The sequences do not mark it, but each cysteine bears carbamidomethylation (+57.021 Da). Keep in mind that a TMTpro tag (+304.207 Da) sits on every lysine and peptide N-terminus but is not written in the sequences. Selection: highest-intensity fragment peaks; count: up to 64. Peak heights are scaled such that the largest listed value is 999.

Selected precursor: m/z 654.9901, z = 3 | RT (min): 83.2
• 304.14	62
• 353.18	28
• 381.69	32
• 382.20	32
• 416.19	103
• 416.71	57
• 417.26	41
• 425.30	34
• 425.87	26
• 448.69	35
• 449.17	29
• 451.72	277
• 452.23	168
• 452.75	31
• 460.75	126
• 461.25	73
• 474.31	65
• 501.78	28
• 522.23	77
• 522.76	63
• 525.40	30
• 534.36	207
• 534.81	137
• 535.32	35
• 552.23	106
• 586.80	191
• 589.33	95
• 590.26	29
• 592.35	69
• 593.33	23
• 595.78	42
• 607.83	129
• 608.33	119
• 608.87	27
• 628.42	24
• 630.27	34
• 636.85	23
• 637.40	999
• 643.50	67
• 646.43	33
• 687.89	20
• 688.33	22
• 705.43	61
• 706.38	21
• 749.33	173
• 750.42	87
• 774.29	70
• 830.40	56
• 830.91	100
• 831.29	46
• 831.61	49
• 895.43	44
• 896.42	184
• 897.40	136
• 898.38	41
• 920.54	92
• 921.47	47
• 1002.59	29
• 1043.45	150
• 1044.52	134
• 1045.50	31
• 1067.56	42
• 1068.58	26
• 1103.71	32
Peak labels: y2 = 304.14; y7 2+ = 448.69; b7-H2O 2+ = 451.72; b7 2+ = 460.75; y4 = 474.31; y8 2+ = 522.23; b8 2+ = 534.36; y5 = 589.33; y5 iso1 = 590.26; b3 = 592.35; b3 iso1 = 593.33; b9 2+ = 607.83; b10 2+ = 687.89; b4 = 705.43; b4 iso1 = 706.38; y6 = 749.33; y6 iso1 = 750.42; b13 2+ = 830.40; y7 = 896.42; y7 iso1 = 897.40; b7 = 920.54; b7 iso1 = 921.47; y8 = 1043.45; b8 = 1067.56; b8 iso1 = 1068.58
Proposed peptide: DTALGSAFFCDGIER (confidence 99%)
Theoretical neutral mass: 1961.9478 Da
Error: +0.4 ppm
Explained intensity: 42%
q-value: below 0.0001
Protein match: Secreted protein (KY5_7878, A0A291QN11)
Protein's organism: Streptomyces formicae
Precursor neutral mass: 1961.948 Da

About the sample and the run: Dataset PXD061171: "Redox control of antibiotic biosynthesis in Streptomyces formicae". Species: Streptomyces formicae. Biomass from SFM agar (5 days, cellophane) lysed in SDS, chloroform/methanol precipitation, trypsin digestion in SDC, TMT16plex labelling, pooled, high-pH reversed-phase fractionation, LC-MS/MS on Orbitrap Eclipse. Sample conditions: material: whole-cell biomass; medium: SFM agar; time: 5 days growth. The proteins were cleaved with trypsin. MS instrument: Orbitrap Eclipse | fragmentation: CID. Fragments were measured at unit resolution, so match them within 0.5 m/z.